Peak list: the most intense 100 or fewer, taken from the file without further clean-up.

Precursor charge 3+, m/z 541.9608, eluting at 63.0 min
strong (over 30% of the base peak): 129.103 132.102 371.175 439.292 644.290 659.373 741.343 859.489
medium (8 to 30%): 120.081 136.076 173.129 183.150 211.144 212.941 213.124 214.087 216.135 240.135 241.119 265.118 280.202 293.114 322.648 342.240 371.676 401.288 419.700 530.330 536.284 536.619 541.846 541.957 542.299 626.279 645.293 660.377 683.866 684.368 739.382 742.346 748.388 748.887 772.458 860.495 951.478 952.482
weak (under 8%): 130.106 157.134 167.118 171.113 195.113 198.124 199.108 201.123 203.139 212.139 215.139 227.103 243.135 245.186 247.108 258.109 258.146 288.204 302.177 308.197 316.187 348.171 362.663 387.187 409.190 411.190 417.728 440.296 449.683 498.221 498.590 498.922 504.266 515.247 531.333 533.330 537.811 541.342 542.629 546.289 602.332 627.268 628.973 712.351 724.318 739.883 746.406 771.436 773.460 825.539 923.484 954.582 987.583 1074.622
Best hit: KEYESKSLEELRL
Probability: 0.99
Formula: C71H118N18O25 | Calculated mass: 1622.8516 Da | Error: +5.5 ppm | Matched intensity: 29% | Bonds covered: 12 of 12
Fragment assignments: 132.102: y1, 136.076: imm. Y, 240.135: b2-H2O, 241.119: b2-NH3, 258.146: b2, 288.204: y2, 401.288: y3, 530.330: y4, 531.333: y4 isotope, 536.284: parent-NH3³⁺, 536.619: parent-NH3³⁺ isotope, 537.811: y9²⁺, 541.957: parent³⁺, 602.332: y10²⁺, 659.373: y5, 660.377: y5 isotope, 683.866: y11²⁺, 684.368: y11²⁺ isotope, 739.382: y12-H2O²⁺, 739.883: y12-H2O²⁺ isotope, 748.388: y12²⁺, 748.887: y12²⁺ isotope, 772.458: y6, 773.460: y6 isotope, 859.489: y7, 860.495: y7 isotope, 987.583: y8, 1074.622: y9

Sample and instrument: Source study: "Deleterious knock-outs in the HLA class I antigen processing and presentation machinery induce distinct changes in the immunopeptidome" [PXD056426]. Derived from Homo sapiens. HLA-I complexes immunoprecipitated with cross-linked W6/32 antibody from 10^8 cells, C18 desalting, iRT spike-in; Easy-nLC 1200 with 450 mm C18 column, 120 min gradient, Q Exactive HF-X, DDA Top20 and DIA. Sample details: strain: HAP1; material: cultured cells; extract: HLA class I immunopeptides (W6/32 immunoprecipitation). Enzyme: none (no digestion step). The technique used to fragment the peptides was HCD.